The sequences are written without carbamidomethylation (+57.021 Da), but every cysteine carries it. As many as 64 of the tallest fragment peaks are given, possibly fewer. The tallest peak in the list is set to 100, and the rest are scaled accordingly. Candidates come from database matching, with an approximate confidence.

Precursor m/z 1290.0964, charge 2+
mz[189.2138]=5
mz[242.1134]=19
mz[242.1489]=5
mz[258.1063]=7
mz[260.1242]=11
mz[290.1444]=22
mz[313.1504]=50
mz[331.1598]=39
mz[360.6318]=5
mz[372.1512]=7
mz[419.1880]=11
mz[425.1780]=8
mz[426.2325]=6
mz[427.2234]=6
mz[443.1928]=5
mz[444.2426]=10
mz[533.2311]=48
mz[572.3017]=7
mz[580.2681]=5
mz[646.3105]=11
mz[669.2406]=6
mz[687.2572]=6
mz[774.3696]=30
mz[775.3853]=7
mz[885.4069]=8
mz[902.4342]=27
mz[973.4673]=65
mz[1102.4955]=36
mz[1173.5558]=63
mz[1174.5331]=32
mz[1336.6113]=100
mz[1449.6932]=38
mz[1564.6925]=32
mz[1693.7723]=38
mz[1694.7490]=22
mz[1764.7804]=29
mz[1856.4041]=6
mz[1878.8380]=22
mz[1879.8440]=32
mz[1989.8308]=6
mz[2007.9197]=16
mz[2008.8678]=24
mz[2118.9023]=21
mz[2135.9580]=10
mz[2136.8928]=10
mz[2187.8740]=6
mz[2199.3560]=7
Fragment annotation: 290.1444 = y2, 419.1880 = y3, 533.2311 = y4, 646.3105 = y5, 774.3696 = y6, 902.4342 = y7, 973.4673 = y8, 1102.4955 = y9, 1173.5558 = y10, 1336.6113 = y11, 1449.6932 = y12, 1564.6925 = y13, 1693.7723 = y14, 1764.7804 = y15, 1878.8380 = y16, 2007.9197 = y17, 2135.9580 = y18, 260.1242 = b3, 331.1598 = b4, 444.2426 = b5, 572.3017 = b6, 885.4069 = y7-NH3, 2118.9023 = y18-NH3, 242.1134 = b3-H2O, 313.1504 = b4-H2O, 426.2325 = b5-H2O, 242.1489 = internal-IQ, 258.1063 = internal-QE, 372.1512 = internal-QEN, 1879.8440 = y16 iso1
Possible sequences: {"TASAIQENAEDIYAEAQQINEDR": 0.99}
Modified residues: none; Theoretical neutral mass: 2578.1783 Da; Precursor error: -0.0 ppm; Intensity explained: 83%; Backbone bonds with an ion: 19 of 22; Residues the ladder does not order: T1-S3, D22-R23

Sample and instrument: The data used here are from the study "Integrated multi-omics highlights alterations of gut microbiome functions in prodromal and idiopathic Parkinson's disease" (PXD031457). Sample conditions: organism: human gut metagenome; material: feces; clinical group: idiopathic REM sleep behaviour disorder. The proteins underwent trypsin digestion. Acquired on Q Exactive HF.